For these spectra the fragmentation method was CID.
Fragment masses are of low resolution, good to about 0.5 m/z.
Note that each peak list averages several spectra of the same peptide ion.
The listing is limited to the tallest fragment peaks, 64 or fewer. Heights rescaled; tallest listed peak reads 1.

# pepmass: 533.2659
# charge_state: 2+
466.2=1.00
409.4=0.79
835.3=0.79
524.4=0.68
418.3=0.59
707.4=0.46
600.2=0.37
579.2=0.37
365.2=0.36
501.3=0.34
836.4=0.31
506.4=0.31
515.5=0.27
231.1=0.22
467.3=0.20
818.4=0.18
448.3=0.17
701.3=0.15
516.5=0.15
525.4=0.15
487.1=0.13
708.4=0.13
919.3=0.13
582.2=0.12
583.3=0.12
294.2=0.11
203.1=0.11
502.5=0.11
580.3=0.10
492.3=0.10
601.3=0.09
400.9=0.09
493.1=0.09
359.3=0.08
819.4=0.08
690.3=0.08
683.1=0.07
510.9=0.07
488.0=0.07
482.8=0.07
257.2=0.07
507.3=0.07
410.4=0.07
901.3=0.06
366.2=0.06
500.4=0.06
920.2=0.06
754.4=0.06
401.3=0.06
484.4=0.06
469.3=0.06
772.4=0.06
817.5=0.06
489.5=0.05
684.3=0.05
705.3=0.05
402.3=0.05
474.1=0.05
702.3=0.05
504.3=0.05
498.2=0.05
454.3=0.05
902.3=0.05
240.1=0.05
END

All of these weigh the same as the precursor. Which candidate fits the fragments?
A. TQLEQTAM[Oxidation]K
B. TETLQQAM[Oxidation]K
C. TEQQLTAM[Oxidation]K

The answer is C.

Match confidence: very high, 99%
Peak assignments:
mz,ion
203.1,a2+
231.1,b2+
294.2,y2+
365.2,y3+
366.2,y3+ isotope
418.3,y7++
466.2,y4+
467.3,y4+ isotope
482.8,y8++
487.1,b4+
524.4,prec-H2O++
579.2,y5+
580.3,y5+ isotope
582.2,b5-H2O+
600.2,b5+
601.3,b5+ isotope
690.3,y6-NH3+
701.3,b6+
702.3,b6+ isotope
707.4,y6+
708.4,y6+ isotope
754.4,b7-H2O+
772.4,b7+
817.5,y7-H2O+
818.4,y7-NH3+
819.4,y7-NH3+ isotope
835.3,y7+
836.4,y7+ isotope
901.3,b8-H2O+
919.3,b8+
920.2,b8+ isotope